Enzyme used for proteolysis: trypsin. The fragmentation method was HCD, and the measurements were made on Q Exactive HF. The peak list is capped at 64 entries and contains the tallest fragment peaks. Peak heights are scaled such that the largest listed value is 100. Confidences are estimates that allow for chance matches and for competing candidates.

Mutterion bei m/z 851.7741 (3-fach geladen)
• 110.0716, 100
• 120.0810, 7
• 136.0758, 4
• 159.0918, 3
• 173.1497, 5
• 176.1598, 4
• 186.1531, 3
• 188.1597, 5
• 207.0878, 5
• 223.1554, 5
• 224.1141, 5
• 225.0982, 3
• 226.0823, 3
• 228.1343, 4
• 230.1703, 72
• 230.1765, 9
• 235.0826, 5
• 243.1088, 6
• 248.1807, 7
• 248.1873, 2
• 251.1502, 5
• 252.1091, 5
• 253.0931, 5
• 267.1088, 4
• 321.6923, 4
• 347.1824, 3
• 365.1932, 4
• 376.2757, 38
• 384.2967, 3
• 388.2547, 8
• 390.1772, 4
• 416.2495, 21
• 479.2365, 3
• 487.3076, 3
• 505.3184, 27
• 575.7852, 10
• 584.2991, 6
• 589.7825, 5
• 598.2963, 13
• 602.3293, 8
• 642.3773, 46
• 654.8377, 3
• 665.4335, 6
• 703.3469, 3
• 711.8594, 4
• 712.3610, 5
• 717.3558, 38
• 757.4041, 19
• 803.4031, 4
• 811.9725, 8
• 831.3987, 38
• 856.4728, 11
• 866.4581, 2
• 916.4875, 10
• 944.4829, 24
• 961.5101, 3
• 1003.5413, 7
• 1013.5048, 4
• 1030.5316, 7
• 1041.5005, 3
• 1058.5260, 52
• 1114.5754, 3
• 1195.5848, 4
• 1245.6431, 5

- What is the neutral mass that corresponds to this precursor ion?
  2552.300 Da [(m/z − 1.00728) × 3].

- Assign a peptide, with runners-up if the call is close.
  {"(tmt)-WWDNLNHLNQFVDHEK(tmt)": "firm, 99%"}

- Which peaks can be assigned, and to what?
  110.0716 Imm-H, 120.0810 Imm-F, 159.0918 Imm-W, 223.1554 internal HL-CO, 224.1141 internal NH-CO, 225.0982 internal DH-CO, 228.1343 internal NL, 230.1703 cleaved tag, 243.1088 internal NQ, 251.1502 internal HL, 252.1091 internal NH, 253.0931 internal DH, 267.1088 internal HE, 321.6923 y3++, 365.1932 internal LNH, 376.2757 y1+, 388.2547 a1+, 390.1772 internal NQF, 416.2495 b1+, 479.2365 internal NLNH, 487.3076 y2-H2O+, 505.3184 y2+, 589.7825 b7-NH3++, 598.2963 b7++, 602.3293 b2+, 642.3773 y3+, 654.8377 b8++, 703.3469 b9-NH3++, 711.8594 b9++, 712.3610 b9++ isotope, 717.3558 b3+, 757.4041 y4+, 803.4031 a4+, 831.3987 b4+, 856.4728 y5+, 916.4875 a5+, 944.4829 b5+, 1003.5413 y6+, 1030.5316 a6+, 1041.5005 b6-NH3+, 1058.5260 b6+, 1114.5754 y7-NH3+, 1195.5848 b7+, 1245.6431 y8+

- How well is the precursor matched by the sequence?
  The calculated value is m/z 851.7728, and the resulting error is +1.5 ppm.